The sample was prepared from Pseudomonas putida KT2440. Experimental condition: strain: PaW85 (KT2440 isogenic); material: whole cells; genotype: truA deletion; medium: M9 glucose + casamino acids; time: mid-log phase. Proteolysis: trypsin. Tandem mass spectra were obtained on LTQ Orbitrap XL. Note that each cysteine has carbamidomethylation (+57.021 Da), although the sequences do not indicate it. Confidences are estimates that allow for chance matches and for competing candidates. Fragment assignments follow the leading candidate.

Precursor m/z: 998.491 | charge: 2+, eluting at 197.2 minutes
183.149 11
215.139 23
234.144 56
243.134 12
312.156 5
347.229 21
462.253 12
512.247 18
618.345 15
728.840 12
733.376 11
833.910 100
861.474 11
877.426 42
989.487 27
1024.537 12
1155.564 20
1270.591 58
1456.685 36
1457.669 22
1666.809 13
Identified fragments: 234.14 y_2 | 347.23 y_3 | 462.25 y_4 | 618.35 y_6 | 733.38 y_7 | 861.47 y_8 | 1024.54 y_9 | 1155.56 y_10 | 1270.59 y_11 | 1456.69 y_12 | 728.84 y_12++ | 1666.81 y_14 | 833.91 y_14++ | 877.43 y_15++ | 243.13 b_2 | 312.16 b_3-H2O | 215.14 a_2 | 989.49 parent-H2O++ | 512.25 internal-PLWD
Ranked matches:
1) ELSPLWDMYKDGVDISK	0.98
Modifications: none | Formula: C90H138N20O29S | Share of listed intensity explained: 94% | Bond coverage: 12 of 16 | Protein match: Cysteine desulfurase IscS (iscS, Q88PK8) | Location: 382-398